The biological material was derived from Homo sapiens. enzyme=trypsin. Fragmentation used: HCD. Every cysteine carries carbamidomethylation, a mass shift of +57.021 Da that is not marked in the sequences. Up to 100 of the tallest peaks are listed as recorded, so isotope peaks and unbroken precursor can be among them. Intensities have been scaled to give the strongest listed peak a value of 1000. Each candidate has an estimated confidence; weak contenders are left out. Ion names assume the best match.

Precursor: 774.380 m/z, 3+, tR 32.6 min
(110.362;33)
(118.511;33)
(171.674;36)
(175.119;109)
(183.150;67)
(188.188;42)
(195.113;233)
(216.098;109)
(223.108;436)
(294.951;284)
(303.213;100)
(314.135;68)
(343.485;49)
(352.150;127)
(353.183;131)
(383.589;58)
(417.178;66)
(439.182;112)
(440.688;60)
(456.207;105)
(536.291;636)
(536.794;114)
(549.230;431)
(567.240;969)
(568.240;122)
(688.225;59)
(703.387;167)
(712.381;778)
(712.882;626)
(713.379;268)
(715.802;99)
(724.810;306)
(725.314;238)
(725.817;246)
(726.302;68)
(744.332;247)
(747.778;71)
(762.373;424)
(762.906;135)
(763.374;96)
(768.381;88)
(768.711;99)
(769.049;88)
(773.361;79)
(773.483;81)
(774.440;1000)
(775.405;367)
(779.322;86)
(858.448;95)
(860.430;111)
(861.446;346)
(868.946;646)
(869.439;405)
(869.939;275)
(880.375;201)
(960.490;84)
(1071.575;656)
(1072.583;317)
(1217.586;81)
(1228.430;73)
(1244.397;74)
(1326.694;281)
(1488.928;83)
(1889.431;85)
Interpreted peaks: y1 +R = 175.119 | y2 +K = 303.213 | y6 = 762.373 | y7 +V = 861.446 | y9 +PL = 1071.575 | y9++ = 536.291 | y12 +PGT = 1326.694 | y13++ +P = 712.381 | y14++ +T = 762.906 | y16++ +PD = 868.946 | y16-NH3++ = 860.430 | b2-H2O = 223.108 | b3-H2O = 352.150 | b4-H2O = 439.182 | b5-H2O = 567.240 | b7-H2O = 779.322 | b8-H2O = 880.375 | p-H2O+++ = 768.381 | internal PP = 195.113 | internal SQ = 216.098 | internal PES = 314.135 | internal TPPG = 353.183 | y9++ M+1 = 536.794 | b5-H2O M+1 = 568.240 | y13++ M+1 = 712.882 | y13++ M+2 = 713.379 | y6 M+1 = 763.374 | p-H2O+++ M+1 = 768.711 | p-H2O+++ M+2 = 769.049 | y9 M+1 = 1072.583
Potential peptides: {"(ac)-TPESQPDTPPGTPLVSQDEKR": "very likely"}
Monoisotopic mass: 2320.1183 Da
Explained intensity: 61%
Bonds covered: 9 of 20
Protein match: Bifunctional polynucleotide phosphatase/kinase (PNKP, Q96T60)
Residues: 111-131
Organism: Homo sapiens
Precursor neutral mass: 2320.118 Da